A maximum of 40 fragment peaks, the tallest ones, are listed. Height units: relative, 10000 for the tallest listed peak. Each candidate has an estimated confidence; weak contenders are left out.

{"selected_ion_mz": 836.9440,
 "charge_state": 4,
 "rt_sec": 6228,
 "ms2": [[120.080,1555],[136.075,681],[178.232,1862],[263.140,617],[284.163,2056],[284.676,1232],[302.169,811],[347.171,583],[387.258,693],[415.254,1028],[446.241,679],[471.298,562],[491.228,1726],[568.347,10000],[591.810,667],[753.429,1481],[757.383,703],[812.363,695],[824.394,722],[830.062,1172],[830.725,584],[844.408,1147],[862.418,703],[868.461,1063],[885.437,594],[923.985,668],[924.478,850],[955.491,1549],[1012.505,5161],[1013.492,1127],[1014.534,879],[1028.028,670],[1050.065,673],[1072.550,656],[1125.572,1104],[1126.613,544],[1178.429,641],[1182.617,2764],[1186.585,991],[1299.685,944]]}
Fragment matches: 471.30: y4, 568.35: y5 +P, 284.68: y5²⁺, 753.43: y7 +GQ, 868.46: y8 +D, 955.49: y9 +S, 1012.51: y10 +G, 1125.57: y11 +L, 1182.62: y12 +G, 591.81: y12²⁺, 302.17: b3 +STL, 415.25: b4 +I, 862.42: b9, 1072.55: b11 +PI, 1186.59: b12 +N, 1299.69: b13 +L, 1014.53: y20-H2O²⁺, 284.16: b3-H2O, 757.38: b8-H2O, 844.41: b9-H2O, 387.26: a4, 120.08: F immonium
Assignment: STLITDGSSPINLFNTAFGLLGLGSDGQPPVQK - probable, 90%
Modified residues: none
Formula: C149H238N38O49
Error: +5.1 ppm
Explained intensity: 71%
Bonds covered: 14 of 32
Protein: Major vault protein (Mvp, Q9EQK5)
Position in protein: 829-861
Protein's organism: Mus musculus
Observed mass: 3343.747 Da

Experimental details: Sample origin: Mus musculus. Experimental condition: strain: MIN6; material: small extracellular vesicles from beta cells; treatment: pro-inflammatory cytokines. Proteins were digested with trypsin. Mass spectrometer Orbitrap Fusion Lumos, fragmentation HCD.